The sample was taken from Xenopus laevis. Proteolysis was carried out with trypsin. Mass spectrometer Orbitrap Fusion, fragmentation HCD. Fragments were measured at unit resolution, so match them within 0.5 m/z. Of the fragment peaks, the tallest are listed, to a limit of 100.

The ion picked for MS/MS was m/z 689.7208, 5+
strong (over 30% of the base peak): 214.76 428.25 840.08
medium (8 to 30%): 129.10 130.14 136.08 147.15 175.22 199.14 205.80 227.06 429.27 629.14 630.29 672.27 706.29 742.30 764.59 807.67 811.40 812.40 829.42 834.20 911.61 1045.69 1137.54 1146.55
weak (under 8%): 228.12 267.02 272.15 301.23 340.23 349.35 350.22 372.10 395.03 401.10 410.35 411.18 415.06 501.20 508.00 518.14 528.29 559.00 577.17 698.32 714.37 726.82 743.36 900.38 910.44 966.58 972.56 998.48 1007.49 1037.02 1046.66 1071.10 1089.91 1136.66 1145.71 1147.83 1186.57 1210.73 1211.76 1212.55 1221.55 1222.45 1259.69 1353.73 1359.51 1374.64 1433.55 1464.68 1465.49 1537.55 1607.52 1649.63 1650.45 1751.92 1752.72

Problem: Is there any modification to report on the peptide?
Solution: Yes. On the peptide: oxidation on M22.

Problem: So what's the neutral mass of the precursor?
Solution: 3443.568 Da, obtained as 5 × (m/z − 1.00728).

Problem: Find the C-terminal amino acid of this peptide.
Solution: Arginine, R.

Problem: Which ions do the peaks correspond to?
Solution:
m/z 136.08: imm Y
m/z 175.22: y1
m/z 214.76: y3^2
m/z 272.15: y4^2
m/z 372.10: b3
m/z 410.35: y3-18
m/z 411.18: y3-17
m/z 428.25: y3
m/z 429.27: y3+i
m/z 501.20: b4
m/z 629.14: b5
m/z 714.37: a6
m/z 726.82: y18^3
m/z 742.30: b6
m/z 764.59: y19^3
m/z 807.67: y20^3
m/z 811.40: b7-18
m/z 812.40: b7-18+i
m/z 829.42: b7
m/z 840.08: y21^3
m/z 910.44: b8-18
m/z 911.61: b8-17
m/z 1007.49: b9-18
m/z 1071.10: y27^3
m/z 1136.66: b10-18
m/z 1137.54: b10-17 or y19-17^2

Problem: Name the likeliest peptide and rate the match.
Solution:
- AYHEQLSVPEITNACFEYSNQM[Oxidation]VKCDPRR	99%

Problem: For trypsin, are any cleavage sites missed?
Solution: Cleavage was missed after K24 and R28, for a total of 2.

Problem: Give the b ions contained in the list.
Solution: b3, b4, b5, b6 and b7.